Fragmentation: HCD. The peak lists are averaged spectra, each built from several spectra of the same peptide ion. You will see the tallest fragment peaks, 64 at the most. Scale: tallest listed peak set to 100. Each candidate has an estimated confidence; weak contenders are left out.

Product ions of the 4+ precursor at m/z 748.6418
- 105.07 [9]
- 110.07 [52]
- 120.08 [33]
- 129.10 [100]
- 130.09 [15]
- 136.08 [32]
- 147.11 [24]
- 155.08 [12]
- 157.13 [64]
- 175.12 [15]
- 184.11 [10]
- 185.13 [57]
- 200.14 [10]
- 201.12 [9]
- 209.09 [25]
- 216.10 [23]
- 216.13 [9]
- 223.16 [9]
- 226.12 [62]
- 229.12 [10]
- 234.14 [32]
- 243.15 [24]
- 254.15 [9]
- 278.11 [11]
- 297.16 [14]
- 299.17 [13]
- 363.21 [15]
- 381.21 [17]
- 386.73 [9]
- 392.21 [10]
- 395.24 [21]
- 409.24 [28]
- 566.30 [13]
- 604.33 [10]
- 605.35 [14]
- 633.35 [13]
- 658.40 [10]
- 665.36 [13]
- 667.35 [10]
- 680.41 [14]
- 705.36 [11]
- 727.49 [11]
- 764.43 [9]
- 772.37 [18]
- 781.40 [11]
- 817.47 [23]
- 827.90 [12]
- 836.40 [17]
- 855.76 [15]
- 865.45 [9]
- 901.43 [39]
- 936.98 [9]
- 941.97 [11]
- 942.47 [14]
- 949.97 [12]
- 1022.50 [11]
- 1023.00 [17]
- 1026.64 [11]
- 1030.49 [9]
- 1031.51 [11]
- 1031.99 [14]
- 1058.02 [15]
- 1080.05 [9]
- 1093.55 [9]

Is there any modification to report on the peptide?
Yep: a potassium ion in place of a proton on D22.

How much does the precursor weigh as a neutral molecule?
Applying (m/z − 1.00728) × 4 yields 2990.538 Da.

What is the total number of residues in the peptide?
The peptide has 29 residues.

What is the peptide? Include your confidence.
LANKPGVHIYNLGAGVGNSVLDVVNAFSK plus a potassium ion in place of a proton (+37.956 Da), site not determined (high, 99%)

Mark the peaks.
- 110.07: immonium H
- 120.08: immonium F
- 129.10: y1-H2O
- 130.09: y1-NH3
- 136.08: immonium Y
- 147.11: y1
- 155.08: int(PG)
- 157.13: a2
- 185.13: b2
- 216.13: y2-H2O
- 234.14: y2
- 243.15: int(NK)
- 254.15: b5-NH3++
- 278.11: int(YN)
- 299.17: b3
- 381.21: y3
- 409.24: b8++
- 566.30: y5
- 604.33: b11++
- 665.36: y6
- 680.41: b7
- 764.43: y7
- 772.37: y15++
- 817.47: b8
- 827.90: y17-NH3++
- 836.40: y17++
- 855.76: y25+++
- 949.97: y19++
- 1022.50: y20-H2O++
- 1023.00: y20-NH3++
- 1030.49: y9
- 1031.51: y20++
- 1031.99: y20++ 13C